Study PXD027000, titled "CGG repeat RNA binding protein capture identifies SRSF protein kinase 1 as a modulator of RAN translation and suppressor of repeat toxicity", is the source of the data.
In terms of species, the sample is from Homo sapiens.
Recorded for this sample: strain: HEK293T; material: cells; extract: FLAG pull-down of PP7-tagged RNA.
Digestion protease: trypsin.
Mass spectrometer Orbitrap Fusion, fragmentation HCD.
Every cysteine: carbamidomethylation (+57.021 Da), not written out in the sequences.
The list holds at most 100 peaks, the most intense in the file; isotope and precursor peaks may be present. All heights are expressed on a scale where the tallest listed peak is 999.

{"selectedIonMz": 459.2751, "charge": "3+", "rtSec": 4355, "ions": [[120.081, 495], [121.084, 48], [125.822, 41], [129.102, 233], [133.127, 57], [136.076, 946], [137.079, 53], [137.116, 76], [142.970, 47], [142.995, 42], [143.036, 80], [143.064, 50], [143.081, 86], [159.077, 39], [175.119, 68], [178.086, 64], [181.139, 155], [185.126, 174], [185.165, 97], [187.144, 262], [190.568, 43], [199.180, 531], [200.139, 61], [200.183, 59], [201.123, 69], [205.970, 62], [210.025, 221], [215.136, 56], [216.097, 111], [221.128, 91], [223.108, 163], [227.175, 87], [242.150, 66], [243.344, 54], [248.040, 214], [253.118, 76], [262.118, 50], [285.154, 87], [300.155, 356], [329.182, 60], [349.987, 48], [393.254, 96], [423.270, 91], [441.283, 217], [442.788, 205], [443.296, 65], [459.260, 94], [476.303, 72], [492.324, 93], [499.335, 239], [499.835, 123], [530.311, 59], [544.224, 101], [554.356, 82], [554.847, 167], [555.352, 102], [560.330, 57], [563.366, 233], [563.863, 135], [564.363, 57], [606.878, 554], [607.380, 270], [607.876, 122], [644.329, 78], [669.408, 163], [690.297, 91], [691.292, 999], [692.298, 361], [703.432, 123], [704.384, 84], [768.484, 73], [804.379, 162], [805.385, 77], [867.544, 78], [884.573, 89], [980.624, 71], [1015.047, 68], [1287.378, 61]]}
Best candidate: YSQLVVETIR[+6.0201]R[+6.0201]
Match confidence: 0.99
Close rivals: -
Modifications: a heavy SILAC label on R10 and a heavy SILAC label on R11
Molecular formula: C48[13C]12H102N18O18
Theoretical neutral mass: 1374.8022 Da
Error: +0.9 ppm
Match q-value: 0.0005
From protein: Histone H1.10 (H1-10, Q92522)
Location: 48-58
Organism: Homo sapiens
Order taken from the database: V6-R10
Annotated peaks: immonium Y (136.076); y10^2 (606.878); y10^2+i (607.380); y8^2 (499.335); y9^2 (563.366); y7^2 (442.788); y9-NH3^2 (554.847); a2 (223.108); y5-NH3 (669.408); y1 (181.139); y9^2+i (563.863); y8^2+i (499.835); y10^2+2i (607.876); y9-NH3^2+i (555.352); y6^2 (393.254); y7 (884.573); y9-H2O^2 (554.356); y7-NH3 (867.544); y6-NH3 (768.484); y8-NH3 (980.624); int. SQL (329.182); y9^2+2i (564.363); immonium Y+i (137.079)